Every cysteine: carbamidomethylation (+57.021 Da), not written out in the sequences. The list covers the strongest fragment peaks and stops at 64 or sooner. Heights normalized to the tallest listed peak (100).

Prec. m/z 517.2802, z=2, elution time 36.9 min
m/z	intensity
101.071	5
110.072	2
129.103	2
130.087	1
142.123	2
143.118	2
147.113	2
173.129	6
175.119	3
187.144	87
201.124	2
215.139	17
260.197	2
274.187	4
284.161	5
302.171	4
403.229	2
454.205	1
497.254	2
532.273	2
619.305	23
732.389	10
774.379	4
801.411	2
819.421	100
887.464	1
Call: TISISEEVR - secure, 99%
Formula: C43H76N12O17
From protein: Ciliogenesis and planar polarity effector 1 (CPLANE1, Q9H799)
Residues: 2760-2768
Residues the ladder does not order: T1-I2
Matched peaks:
101.071	5	?
110.072	2	?
129.103	2	?
130.087	1	?
142.123	2	?
143.118	2	?
147.113	2	?
173.129	6	int IS-CO
175.119	3	y1
187.144	87	a2
201.124	2	int IS
215.139	17	b2
260.197	2	?
274.187	4	y2
284.161	5	b3-H2O
302.171	4	b3
403.229	2	y3
454.205	1	?
497.254	2	?
532.273	2	y4
619.305	23	y5
732.389	10	y6
774.379	4	?
801.411	2	y7-H2O
819.421	100	y7
887.464	1	?

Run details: The sample was prepared from Homo sapiens. Sample conditions: strain: U2OS; material: cells; method: Q Exactive HF; fraction: F1. Protease used: trypsin. Fragmentation = HCD.